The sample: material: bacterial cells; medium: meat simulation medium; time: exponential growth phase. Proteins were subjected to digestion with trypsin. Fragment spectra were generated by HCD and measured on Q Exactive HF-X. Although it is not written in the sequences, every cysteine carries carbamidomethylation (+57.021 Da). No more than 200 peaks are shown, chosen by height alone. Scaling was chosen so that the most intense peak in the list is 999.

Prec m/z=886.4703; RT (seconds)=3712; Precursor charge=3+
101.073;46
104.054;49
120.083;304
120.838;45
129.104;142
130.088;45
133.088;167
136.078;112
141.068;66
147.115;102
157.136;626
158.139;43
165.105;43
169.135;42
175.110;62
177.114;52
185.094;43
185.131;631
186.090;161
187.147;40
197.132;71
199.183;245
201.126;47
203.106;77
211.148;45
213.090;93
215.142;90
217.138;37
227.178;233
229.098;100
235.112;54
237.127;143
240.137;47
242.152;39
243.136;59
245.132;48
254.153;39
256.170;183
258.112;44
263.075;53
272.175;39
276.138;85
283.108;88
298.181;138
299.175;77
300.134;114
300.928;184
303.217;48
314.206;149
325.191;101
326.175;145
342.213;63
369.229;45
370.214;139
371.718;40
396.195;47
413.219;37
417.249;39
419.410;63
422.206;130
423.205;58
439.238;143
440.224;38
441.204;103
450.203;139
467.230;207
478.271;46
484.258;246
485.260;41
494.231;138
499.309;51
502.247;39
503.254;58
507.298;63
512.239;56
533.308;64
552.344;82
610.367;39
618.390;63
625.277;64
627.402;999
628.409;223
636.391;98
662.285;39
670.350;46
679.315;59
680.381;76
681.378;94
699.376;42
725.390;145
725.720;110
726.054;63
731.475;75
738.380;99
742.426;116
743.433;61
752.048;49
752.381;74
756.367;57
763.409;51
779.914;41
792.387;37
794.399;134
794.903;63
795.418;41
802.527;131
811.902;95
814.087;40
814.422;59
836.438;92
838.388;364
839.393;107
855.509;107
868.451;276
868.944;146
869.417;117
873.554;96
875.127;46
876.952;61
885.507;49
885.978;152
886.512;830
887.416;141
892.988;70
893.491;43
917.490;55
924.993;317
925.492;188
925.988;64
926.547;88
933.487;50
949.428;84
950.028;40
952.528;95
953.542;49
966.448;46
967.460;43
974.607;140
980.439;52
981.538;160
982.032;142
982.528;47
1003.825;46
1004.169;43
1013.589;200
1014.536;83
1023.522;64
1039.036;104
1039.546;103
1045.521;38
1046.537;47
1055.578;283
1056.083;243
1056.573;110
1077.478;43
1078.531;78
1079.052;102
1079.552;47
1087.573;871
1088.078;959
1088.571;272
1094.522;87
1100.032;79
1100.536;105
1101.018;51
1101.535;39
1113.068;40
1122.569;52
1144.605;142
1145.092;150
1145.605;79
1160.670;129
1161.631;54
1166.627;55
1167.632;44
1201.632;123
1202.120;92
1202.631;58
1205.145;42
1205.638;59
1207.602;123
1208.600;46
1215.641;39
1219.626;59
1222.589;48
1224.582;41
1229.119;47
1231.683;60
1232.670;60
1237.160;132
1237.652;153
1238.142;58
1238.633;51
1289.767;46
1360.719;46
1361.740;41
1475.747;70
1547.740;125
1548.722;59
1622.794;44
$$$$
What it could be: {"ALANNPDILLM(+15.99)DEAFSALDPLNRK": "99%"}
Chemical formula: C116H189N31O38S
Calculated mass: 2656.3531 Da
Mass error: +13.5 ppm
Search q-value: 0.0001
Fragment ions:
y5	627.402
y19++ 13C	1088.078
y19++	1087.573
b2	185.131
a2	157.136
y16++	924.993
immonium F	120.083
y19-CH4SO++	1055.578
y15++	868.451
y19++ 13C2	1088.571
b5	484.258
IL-CO internal	199.183
y19-CH4SO++ 13C	1056.083
IL internal	227.178
y5 13C	628.409
b5-NH3	467.230
y9	1013.589
y16++ 13C	925.492
b3	256.170
AN internal	186.090
y17++	981.538
y22++ 13C	1237.652
y5++	314.206
y6-NH3	725.390
PDI internal	326.175
y1-H2O	129.104
y20++	1144.605
y17++ 13C	982.032
b4	370.214
y22++	1237.160
y10	1160.670
y21++	1201.632
y6	742.426
ANN internal	300.134
y7	855.509
y18++	1039.036
y18++ 13C	1039.546
y19-NH3++	1079.052
y1	147.115
PLN internal	325.191
NN internal	229.098
y13++	738.380
y14++	811.902
PD internal	213.090
y8	926.547
PDILL internal	552.344
LAN internal	299.175
y13	1475.747
y16-CH4SO++	892.988
y16++ 13C2	925.988
y9++	507.298
y6 13C	743.433
y11	1231.683
b7-NH3	679.315
y22-CH4SO++ 13C	1205.638
FS internal	235.112
M(+15.99)D internal	263.075
immonium M	104.054
y2	303.217
y17++ 13C2	982.528
y19-NH3++ 13C	1079.552
y12	1360.719
PL internal	211.148
y1-NH3	130.088
y14	1622.794
PD-CO internal	185.094
a2 13C	158.139
y16-CH4SO++ 13C	893.491
y22-CH4SO++	1205.145
b5 13C	485.260
y6++	371.718
y5-NH3	610.367
b8-NH3	792.387
LANN internal	413.219